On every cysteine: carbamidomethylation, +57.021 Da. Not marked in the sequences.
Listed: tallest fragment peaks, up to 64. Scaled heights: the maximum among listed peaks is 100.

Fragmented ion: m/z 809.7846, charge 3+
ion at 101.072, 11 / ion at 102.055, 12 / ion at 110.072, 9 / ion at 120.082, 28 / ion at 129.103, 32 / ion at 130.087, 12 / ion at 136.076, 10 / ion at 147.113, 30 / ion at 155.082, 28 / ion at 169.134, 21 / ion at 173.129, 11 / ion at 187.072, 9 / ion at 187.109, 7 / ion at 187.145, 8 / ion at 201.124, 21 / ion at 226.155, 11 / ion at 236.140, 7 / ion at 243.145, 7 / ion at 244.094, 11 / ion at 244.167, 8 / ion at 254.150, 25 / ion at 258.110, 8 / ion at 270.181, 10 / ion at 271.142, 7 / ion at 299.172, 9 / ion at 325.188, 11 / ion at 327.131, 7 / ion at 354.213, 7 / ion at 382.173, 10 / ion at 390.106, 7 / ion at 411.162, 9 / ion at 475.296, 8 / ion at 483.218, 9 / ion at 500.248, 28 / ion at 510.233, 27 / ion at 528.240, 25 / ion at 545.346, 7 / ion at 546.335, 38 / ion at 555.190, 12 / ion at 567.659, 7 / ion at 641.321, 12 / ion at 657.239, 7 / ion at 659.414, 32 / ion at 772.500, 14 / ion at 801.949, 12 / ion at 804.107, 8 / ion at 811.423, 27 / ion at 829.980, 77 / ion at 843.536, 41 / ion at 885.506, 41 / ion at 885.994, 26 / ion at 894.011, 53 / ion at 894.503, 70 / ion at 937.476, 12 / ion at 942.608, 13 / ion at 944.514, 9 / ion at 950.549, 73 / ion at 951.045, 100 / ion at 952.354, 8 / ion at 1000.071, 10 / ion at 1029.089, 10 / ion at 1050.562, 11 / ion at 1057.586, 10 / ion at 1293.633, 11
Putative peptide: AGEGGGVIQGSASEATLVALLAARTK (90%)
PTMs: none; Monoisotopic mass: 2426.3129 Da; Precursor error: +7.8 ppm; Protein match: Aromatic-L-amino-acid decarboxylase (DDC, P20711); Position in protein: 137-162; Neutral mass: 2426.332 Da
Annotation: 101.07 [a2] | 102.06 [Imm-E] | 129.10 [y1-H2O] | 130.09 [y1-NH3] | 147.11 [y1] | 187.07 [int. GE] | 244.09 [int. GEG] | 258.11 [b3] | 270.18 [int. GVI] | 271.14 [int. GGGV] | 299.17 [int. IQG] | 411.16 [b6-H2O] | 475.30 [y4] | 500.25 [a7] | 510.23 [b7-H2O] | 528.24 [b7] | 546.34 [y5] | 641.32 [b8] | 659.41 [y6] | 772.50 [y7] | 804.11 [precursor-NH3^3] | 829.98 [y17^2] | 843.54 [y8] | 885.51 [y18-NH3^2] | 894.01 [y18^2] | 942.61 [y9] | 950.55 [y19^2] | 951.05 [y19^2 M+1] | 1000.07 [y20^2]

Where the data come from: The sample was prepared from Homo sapiens. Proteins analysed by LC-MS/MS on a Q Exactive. The sample: method: Q Exactive, LC-MS/MS. The protein sample was treated with trypsin for digestion. Which fragmentation method? HCD.